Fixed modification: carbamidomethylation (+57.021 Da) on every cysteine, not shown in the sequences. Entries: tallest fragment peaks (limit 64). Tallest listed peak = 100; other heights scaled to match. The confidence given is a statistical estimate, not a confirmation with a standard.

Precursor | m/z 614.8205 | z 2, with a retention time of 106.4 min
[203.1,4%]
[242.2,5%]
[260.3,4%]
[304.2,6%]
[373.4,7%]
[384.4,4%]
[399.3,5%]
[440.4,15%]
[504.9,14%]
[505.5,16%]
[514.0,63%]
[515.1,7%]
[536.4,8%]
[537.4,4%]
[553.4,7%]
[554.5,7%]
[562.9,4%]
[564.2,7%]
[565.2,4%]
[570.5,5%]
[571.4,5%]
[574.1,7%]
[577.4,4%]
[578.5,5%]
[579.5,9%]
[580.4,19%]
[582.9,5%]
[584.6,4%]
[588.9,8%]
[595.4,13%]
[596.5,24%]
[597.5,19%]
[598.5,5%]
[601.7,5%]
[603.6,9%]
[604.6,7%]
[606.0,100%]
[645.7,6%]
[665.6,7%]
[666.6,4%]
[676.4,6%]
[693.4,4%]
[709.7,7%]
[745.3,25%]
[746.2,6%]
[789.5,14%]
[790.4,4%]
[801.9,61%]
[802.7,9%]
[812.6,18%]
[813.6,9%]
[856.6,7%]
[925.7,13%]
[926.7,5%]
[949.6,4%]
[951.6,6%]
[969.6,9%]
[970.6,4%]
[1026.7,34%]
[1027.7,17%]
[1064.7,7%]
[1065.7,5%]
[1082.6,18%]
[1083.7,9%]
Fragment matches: y2+ +IK at 260.3, y3+ +L at 373.4, y5+ +EY at 665.6, y6+ +M[+15.9949] at 812.6, y7+ +L at 925.7, y8+ +T at 1026.7, y8++ at 514.0, y9++ +M at 579.5, b2+ +AM at 203.1, b3+ +T at 304.2, b6+ +LM[+15.9949]E at 693.4, b7+ +Y at 856.6, b8+ +L at 969.6, b9+ +I at 1082.6, b4-H2O+ at 399.3, b8-H2O+ at 951.6, b9-H2O+ at 1064.7, precursor-H2O++ at 606.0, y5+ 13C at 666.6, y6+ 13C at 813.6, y7+ 13C at 926.7, b8+ 13C at 970.6, y8+ 13C at 1027.7, b9-H2O+ 13C at 1065.7, b9+ 13C at 1083.7
First choice: AMTLM[+15.9949]EYLIK (prob. 0.99)
PTMs: oxidation on M5
Formula: C55H93N11O16S2
Theoretical neutral mass: 1227.6243 Da
Error: +1.7 ppm
Share of listed intensity explained: 49%
Protein: Epsin-1 (EPN1, Q9Y6I3)
Location: 77-86
Protein's organism: Homo sapiens

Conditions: This sample is of Homo sapiens origin. Experimental condition: material: carotid atherosclerotic plaque tissue; clinical group: carotid atherosclerosis; method: SDS-PAGE in-gel tryptic digest, label-free LC-MS/MS; fraction: gel band 7. Proteins were cut into peptides with trypsin. Tandem mass spectra were obtained by CID. Low-resolution MS/MS; allow 0.5 m/z on fragment masses.